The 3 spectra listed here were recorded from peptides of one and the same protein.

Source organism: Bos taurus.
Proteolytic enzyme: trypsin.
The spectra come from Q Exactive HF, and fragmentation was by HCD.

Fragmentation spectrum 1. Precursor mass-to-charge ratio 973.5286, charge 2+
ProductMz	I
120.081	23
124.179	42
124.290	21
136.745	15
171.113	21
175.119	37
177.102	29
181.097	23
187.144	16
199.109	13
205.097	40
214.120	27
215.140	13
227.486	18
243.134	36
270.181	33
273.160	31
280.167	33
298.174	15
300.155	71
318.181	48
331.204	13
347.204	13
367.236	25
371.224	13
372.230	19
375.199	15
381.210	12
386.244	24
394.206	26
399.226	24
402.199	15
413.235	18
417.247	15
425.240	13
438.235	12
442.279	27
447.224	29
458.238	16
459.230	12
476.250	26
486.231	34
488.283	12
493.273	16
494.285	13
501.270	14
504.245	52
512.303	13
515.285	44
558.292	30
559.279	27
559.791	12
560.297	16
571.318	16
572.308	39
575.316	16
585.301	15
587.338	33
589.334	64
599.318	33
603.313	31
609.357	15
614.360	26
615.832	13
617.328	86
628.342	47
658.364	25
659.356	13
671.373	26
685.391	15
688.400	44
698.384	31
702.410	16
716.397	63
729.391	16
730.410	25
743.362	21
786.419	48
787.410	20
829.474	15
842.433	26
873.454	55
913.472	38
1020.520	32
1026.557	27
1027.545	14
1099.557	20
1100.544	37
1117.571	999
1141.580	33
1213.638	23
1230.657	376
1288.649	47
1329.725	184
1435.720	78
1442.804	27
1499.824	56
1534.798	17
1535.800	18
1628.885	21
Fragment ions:
- 175.12: y1
- 331.20: y3
- 658.36: y7
- 729.39: y8
- 786.42: y9
- 873.45: y10
- 1020.52: y11
- 1117.57: y12
- 1230.66: y13
- 615.83: y13(2+)
- 1329.73: y14
- 1442.80: y15
- 1499.82: y16
- 1628.89: y17
- 205.10: b2
- 318.18: b3
- 447.22: b4
- 504.25: b5
- 617.33: b6
- 716.40: b7
- 829.47: b8
- 1099.56: y12-H2O
- 1100.54: y12-NH3
- 1213.64: y13-NH3
- 486.23: b5-H2O
- 599.32: b6-H2O
- 698.38: b7-H2O
- 177.10: a2
- 476.25: a5
- 589.33: a6
- 688.40: a7
- 171.11: internal GL
- 215.14: internal LE-CO
- 243.13: internal LE
- 270.18: internal GLV
- 300.16: internal LEG
- 399.23: internal EGLV
- 413.24: internal LEGL
- 120.08: imm. F
Peptide: GFLEGLVLPFSGAAGAQGVR (very high)
Probable second peptide in the scan: VNPTVFFDIAVDGEPLGR/2 at m/z 973.50, with b2 214.12, y4 442.28, y5 571.32, y6 628.34, y7 743.36, y8 842.43, y9 913.47, y10 1026.56, y11 1141.58, y12 1288.65, y13 1435.72

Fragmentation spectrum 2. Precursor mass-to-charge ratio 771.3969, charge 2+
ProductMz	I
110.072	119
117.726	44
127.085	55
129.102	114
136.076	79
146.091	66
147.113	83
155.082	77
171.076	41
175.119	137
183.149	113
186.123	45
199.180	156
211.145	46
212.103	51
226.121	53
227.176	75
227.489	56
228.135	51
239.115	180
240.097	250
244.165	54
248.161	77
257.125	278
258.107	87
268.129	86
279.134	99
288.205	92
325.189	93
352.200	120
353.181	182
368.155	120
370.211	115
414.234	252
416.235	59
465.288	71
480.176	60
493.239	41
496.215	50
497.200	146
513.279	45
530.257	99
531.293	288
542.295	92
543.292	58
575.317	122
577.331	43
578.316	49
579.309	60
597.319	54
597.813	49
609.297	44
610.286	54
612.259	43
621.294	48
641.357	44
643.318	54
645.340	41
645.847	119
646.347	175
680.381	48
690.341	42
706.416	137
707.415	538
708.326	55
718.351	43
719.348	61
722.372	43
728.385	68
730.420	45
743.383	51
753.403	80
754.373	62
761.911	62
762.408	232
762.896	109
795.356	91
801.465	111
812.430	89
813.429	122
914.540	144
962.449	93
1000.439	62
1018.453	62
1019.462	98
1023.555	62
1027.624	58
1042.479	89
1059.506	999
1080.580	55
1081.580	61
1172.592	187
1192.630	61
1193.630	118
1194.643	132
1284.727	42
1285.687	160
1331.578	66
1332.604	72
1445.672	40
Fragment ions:
- 175.12: y1
- 288.21: y2
- 575.32: y5
- 690.34: y6
- 962.45: y9
- 1059.51: y10
- 530.26: y10(2+)
- 1172.59: y11
- 1285.69: y12
- 257.13: b2
- 370.21: b3
- 1042.48: y10-NH3
- 239.12: b2-H2O
- 240.10: b2-NH3
- 352.20: b3-H2O
- 353.18: b3-NH3
- 465.29: b4-H2O
- 762.90: prec-NH3(2+)
Peptide: QQILPGNTDSAEIR (very high)

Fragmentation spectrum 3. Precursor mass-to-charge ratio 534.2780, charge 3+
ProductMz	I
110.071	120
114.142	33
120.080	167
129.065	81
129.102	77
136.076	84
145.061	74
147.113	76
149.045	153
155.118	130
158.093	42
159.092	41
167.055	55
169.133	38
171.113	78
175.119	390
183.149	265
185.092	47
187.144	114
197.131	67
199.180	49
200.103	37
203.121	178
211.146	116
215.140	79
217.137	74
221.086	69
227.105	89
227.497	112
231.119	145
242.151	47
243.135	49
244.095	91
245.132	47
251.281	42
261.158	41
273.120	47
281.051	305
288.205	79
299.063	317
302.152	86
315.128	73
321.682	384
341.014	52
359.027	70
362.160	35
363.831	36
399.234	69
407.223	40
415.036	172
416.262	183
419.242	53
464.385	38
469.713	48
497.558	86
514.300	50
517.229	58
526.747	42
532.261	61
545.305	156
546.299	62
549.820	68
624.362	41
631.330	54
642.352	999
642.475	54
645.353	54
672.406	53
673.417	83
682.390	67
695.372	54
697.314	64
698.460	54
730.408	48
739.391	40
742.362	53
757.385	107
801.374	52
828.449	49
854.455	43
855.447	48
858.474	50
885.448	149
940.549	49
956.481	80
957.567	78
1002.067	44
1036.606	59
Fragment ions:
- 175.12: y1
- 288.21: y2
- 416.26: y3
- 545.31: y4
- 642.35: y5
- 321.68: y5(2+)
- 757.39: y6
- 885.45: y8
- 956.48: y9
- 231.12: b2
- 362.16: b3
- 532.26: b5
- 645.35: b6
- 158.09: y1-NH3
- 399.23: y3-NH3
- 742.36: y14-H2O(2+)
- 203.12: a2
- 200.10: internal AGA
- 242.15: internal GLA
- 244.10: internal GAD
- 302.15: internal MLG
- 315.13: internal AGAD
Peptide: VMMLGLAGADPEQLR (very high)

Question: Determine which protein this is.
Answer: Collagen alpha-1(VII) chain (COL7A1, A0AAA9TK71).